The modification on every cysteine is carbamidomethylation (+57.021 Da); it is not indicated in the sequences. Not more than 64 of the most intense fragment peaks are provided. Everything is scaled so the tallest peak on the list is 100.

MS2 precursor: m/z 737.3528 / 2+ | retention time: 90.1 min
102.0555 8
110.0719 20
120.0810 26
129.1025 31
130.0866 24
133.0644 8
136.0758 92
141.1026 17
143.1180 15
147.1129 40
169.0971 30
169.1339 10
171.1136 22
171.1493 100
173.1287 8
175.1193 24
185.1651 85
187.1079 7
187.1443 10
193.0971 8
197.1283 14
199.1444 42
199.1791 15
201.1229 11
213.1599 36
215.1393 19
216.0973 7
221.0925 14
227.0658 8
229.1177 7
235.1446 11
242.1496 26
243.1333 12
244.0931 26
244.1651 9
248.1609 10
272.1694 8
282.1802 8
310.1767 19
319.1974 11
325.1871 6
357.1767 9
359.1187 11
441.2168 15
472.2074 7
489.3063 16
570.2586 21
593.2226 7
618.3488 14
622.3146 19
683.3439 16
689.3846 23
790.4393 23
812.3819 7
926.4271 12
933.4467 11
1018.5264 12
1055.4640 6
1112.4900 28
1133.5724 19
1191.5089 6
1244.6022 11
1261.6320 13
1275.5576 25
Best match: VVYGENEIEMYK (0.99)
Modified residues: none | Theoretical neutral mass: 1472.6857 Da | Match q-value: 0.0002 | Measured neutral mass: 1472.691 Da
Peak annotations:
* 147.1129 = y1
* 310.1767 = y2
* 441.2168 = y3
* 570.2586 = y4
* 683.3439 = y5
* 812.3819 = y6
* 926.4271 = y7
* 1055.4640 = y8
* 1112.4900 = y9
* 1275.5576 = y10
* 199.1444 = b2
* 129.1025 = y1-H2O
* 130.0866 = y1-NH3
* 171.1493 = a2
* 357.1767 = NEI internal
* 102.0555 = imm. E
* 136.0758 = imm. Y
Probable co-eluting peptide: VIQDDLTAEGLATK, charge 2, m/z 737.40; its peaks: b2 213.1599, y2 248.1609, y3 319.1974, y5 489.3063, y6 618.3488, y7 689.3846, y11 1133.5724, y12 1261.6320

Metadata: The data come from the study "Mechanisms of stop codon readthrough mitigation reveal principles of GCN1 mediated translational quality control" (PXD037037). Species listed for the study: Caenorhabditis elegans and Homo sapiens. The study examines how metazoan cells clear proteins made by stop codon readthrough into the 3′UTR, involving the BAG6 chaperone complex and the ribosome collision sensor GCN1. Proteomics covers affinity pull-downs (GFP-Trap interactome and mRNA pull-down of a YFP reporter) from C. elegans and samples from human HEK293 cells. Cleaved with trypsin. Acquired on Q Exactive HF with HCD.